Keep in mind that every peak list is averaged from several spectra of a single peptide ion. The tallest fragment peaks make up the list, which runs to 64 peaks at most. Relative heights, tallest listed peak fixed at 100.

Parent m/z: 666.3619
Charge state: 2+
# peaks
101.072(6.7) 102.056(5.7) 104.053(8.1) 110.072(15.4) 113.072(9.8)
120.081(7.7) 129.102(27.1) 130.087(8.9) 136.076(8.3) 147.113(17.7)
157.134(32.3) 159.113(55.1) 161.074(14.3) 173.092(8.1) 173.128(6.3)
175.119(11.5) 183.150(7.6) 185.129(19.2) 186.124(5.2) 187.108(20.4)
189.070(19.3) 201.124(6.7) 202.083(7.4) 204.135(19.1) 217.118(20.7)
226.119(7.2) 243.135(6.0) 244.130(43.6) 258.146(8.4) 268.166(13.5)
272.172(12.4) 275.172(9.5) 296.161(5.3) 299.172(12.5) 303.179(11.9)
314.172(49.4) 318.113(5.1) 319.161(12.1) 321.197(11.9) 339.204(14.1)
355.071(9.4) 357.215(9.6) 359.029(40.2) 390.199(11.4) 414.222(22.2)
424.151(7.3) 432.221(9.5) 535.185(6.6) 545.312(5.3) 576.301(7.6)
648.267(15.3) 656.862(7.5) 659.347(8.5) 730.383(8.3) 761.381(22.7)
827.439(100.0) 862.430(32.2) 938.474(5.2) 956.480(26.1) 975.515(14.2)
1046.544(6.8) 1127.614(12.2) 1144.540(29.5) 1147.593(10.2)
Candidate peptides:
1. AITALTGQSVDQK	99%
Elemental formula: C56H98N16O21 | Calculated mass: 1330.7092 Da | Explained intensity: 27%
Ion assignments:
a2: 157.134
y8: 862.430
y1-H2O: 129.102
y7: 761.381
b2: 185.129
y1: 147.113
y9: 975.515
b4-H2O: 339.204
b3-H2O: 268.166
y3: 390.199
y11: 1147.593
b4: 357.215
y2: 275.172
y1-NH3: 130.087
y2-NH3: 258.146
y5: 576.301
y10: 1046.544
imm. Q: 101.072

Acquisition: The sample was sourced from Escherichia coli. Fragmentation | HCD.